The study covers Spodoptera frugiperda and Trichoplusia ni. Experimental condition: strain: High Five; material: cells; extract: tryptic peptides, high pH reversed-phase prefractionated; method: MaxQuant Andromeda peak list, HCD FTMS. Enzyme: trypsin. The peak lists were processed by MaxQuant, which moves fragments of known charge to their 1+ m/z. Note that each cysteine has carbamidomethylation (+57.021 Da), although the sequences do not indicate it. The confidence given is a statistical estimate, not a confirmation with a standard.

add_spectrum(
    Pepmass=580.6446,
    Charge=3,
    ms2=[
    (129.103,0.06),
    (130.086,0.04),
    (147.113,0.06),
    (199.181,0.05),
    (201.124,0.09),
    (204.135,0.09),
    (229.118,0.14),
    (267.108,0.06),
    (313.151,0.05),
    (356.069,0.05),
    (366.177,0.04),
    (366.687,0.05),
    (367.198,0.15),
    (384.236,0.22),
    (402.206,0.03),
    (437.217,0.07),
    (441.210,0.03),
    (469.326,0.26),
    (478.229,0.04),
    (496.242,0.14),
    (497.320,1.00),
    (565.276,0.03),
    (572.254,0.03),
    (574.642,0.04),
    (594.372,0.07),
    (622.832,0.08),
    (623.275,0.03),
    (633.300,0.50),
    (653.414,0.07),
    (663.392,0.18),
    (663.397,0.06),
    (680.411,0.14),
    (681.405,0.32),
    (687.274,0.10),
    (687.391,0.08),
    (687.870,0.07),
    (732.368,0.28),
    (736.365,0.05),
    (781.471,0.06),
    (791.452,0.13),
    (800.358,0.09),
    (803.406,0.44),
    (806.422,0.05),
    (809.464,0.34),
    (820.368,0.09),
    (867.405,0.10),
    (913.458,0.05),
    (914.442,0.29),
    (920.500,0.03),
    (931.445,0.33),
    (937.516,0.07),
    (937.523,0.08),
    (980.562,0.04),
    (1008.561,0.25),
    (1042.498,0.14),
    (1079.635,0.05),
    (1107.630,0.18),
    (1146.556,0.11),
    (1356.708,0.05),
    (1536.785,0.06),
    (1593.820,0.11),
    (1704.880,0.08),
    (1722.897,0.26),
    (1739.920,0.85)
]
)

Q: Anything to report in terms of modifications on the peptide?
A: The answer is no.

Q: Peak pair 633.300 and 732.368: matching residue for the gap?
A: Measured gap 99.068 versus residue mass 99.068: a match to valine (V).

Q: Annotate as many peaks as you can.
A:
  147.113 y1 +K
  204.135 y2 +G
  367.198 y3 +Y
  496.242 y4 +E
  633.300 y5 +H
  732.368 y6 +V
  366.687 y6^2+
  803.406 y7 +A
  402.206 y7^2+
  1146.556 y10 +SQQ
  384.236 b3 +RLN
  497.320 b4 +L
  594.372 b5 +P
  681.405 b6 +S
  809.464 b7 +Q
  937.523 b8 +Q
  1008.561 b9 +A
  1107.630 b10 +V
  1536.785 b13 +HEY
  1593.820 b14 +G
  129.103 y1-H2O
  130.086 y1-NH3
  478.229 y4-H2O
  913.458 y8-H2O
  914.442 y8-NH3
  1042.498 y9-NH3
  663.392 b6-H2O
  791.452 b7-H2O
  920.500 b8-NH3
  469.326 a4
  653.414 a6
  781.471 a7
  980.562 a9
  1079.635 a10
  574.642 precursor-H2O^3+
  1739.920 precursor
  267.108 int HE
  313.151 int PSQ
  366.177 int VHE
  437.217 int AVHE
  441.210 int PSQQ

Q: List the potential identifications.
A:
1) RLNLPSQQAVHEYGK [very strong]